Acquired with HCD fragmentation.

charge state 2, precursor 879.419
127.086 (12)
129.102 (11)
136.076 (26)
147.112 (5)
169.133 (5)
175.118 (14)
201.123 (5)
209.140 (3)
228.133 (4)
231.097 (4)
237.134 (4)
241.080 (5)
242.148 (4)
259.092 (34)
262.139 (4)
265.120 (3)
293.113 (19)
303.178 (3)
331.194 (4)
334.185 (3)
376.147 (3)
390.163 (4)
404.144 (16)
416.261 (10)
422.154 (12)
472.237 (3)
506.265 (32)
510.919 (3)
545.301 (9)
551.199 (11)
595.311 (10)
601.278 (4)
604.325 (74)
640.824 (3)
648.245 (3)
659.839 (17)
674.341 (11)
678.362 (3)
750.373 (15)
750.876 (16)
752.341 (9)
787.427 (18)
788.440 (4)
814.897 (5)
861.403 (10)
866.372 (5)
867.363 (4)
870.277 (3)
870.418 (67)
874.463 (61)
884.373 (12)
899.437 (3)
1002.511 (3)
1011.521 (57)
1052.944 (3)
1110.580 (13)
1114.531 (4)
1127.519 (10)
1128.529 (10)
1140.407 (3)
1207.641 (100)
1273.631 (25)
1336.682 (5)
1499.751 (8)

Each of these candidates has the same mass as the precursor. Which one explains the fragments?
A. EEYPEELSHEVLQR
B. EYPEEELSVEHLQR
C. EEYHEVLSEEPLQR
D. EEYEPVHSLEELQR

EEYEPVHSLEELQR, candidate D.

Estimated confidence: 99%
Matched peaks:
y1 175.118
y2 303.178
y3 416.261
y4 545.301
y5 674.341
y6 787.427
y7 874.463
y8 1011.521
y8++ 506.265
y9 1110.580
y10 1207.641
y10++ 604.325
y11 1336.682
y12 1499.751
y12++ 750.373
y13++ 814.897
b2 259.092
b3 422.154
b4 551.199
b5 648.245
b7 884.373
y10-H2O++ 595.311
y11-H2O++ 659.839
b2-H2O 241.080
b3-H2O 404.144
b7-H2O 866.372
a2 231.097
parent-H2O++ 870.418
int. SL 201.123
int. VH-CO 209.140
int. VH 237.134
int. LQ 242.148
int. EY-CO 265.120
int. EY 293.113
int. PVH 334.185
int. YEP 390.163
imm Y 136.076
y12++ isotope 750.876